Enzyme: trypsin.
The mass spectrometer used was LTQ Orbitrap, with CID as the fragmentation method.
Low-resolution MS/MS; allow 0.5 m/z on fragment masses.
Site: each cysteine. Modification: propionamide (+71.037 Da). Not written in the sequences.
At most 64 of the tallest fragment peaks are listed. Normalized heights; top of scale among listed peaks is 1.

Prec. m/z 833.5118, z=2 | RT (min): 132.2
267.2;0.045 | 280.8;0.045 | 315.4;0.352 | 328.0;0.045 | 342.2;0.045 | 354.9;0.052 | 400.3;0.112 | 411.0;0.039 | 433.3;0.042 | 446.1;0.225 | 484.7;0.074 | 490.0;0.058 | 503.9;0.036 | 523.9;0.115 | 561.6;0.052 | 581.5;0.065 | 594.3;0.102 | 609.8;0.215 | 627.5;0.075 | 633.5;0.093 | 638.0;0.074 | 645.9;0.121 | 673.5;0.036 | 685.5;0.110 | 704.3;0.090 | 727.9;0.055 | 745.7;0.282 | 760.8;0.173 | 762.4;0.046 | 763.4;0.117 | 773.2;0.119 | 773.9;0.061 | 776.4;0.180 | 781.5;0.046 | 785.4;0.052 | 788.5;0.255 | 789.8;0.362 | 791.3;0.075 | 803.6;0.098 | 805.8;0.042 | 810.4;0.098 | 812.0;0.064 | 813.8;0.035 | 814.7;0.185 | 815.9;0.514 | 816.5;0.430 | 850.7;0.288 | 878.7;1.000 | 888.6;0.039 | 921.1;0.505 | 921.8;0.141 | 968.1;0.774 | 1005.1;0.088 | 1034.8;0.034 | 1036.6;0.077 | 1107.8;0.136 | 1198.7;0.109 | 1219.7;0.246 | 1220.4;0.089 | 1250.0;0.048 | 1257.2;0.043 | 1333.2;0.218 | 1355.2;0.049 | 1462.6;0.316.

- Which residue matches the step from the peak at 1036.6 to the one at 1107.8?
  It works out to 71.2, which fits alanine (A) (residue mass 71.0).

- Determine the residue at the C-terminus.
  The residue is lysine (K).

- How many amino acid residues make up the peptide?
  A total of 17 residues.

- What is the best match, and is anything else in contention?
  AVALILGVLADAIIEGK (prob. 0.98)

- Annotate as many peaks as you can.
  816.5: y8; 850.7: b9; 745.7: y7; 446.1: y4; 921.8: b10; 1107.8: b12; 1198.7: y12; 704.3: y14-H2O²⁺; 1036.6: b11; 581.5: b6

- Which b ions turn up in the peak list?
  b6, b9, b10, b11 and b12.

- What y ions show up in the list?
  y4, y7, y8 and y12.

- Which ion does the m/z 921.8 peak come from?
  m/z 921.8 is assigned as b10, that is, the first 10 residues (AVALILGVLA), charge 1+.